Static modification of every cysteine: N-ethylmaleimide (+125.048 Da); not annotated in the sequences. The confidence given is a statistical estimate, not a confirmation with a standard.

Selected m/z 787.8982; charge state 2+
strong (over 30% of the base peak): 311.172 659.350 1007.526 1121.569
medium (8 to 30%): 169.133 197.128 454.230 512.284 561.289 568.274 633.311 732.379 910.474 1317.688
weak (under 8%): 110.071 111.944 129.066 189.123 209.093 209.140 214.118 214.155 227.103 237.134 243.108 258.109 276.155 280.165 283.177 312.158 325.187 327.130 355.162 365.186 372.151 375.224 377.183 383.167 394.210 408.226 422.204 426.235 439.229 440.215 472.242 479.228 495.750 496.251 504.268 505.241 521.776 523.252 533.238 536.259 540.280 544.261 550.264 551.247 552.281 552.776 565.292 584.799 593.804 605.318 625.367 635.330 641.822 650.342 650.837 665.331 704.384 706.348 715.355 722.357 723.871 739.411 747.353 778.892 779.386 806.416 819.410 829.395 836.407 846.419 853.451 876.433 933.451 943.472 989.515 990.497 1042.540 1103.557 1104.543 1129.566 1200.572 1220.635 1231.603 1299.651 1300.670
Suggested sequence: GAEPVNPGNNLHVSGL (99%)
Modifications: none; Calculated monoisotopic mass: 1573.7849 Da; Precursor mass error: -1.9 ppm; Explained intensity: 79%; Backbone bonds with an ion: 13 of 15; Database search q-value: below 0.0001; Measured neutral mass: 1573.782 Da; Cleavage: one end was not made by the enzyme
Matched peaks:
m/z 110.071: H immonium
m/z 129.066: b2
m/z 169.133: internal PV-CO
m/z 189.123: y2
m/z 197.128: internal PV
m/z 209.093: internal EP-H2O
m/z 209.140: internal HV-CO
m/z 214.118: internal VN
m/z 227.103: internal EP
m/z 237.134: internal HV
m/z 258.109: b3
m/z 276.155: y3
m/z 311.172: internal PVN
m/z 355.162: b4
m/z 375.224: y4
m/z 383.167: internal NPGN
m/z 408.226: internal PVNP
m/z 426.235: a5
m/z 440.215: internal EPVN
m/z 454.230: b5
m/z 495.750: y10-NH3++
m/z 496.251: internal PGNNL
m/z 504.268: y10++
m/z 512.284: y5
m/z 540.280: a6
m/z 550.264: b6-H2O
m/z 551.247: b6-NH3
m/z 552.281: y11-H2O++
m/z 552.776: y11-NH3++
m/z 561.289: y11++
m/z 568.274: b6
m/z 625.367: y6
m/z 633.311: internal PGNNLH
m/z 650.342: y13-H2O++
m/z 650.837: y13-NH3++
m/z 659.350: y13++
m/z 665.331: b7
m/z 715.355: y14-NH3++
m/z 723.871: y14++
m/z 739.411: y7
m/z 778.892: parent-H2O++
m/z 779.386: parent-NH3++
m/z 853.451: y8
m/z 910.474: y9
m/z 989.515: y10-H2O
m/z 990.497: y10-NH3
m/z 1007.526: y10
m/z 1103.557: y11-H2O
m/z 1104.543: y11-NH3
m/z 1121.569: y11
m/z 1200.572: b12
m/z 1220.635: y12
m/z 1299.651: b13
m/z 1300.670: y13-NH3
m/z 1317.688: y13

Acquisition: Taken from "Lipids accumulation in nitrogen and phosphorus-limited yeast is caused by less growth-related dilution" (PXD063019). Organisms in this study: Yarrowia lipolytica and Rhodotorula toruloides. Sample conditions: strain: IFO0880; material: cells; method: label-free data-dependent acquisition, Orbitrap Fusion Lumos. For digestion, trypsin was used. MS2 fragmentation method: HCD.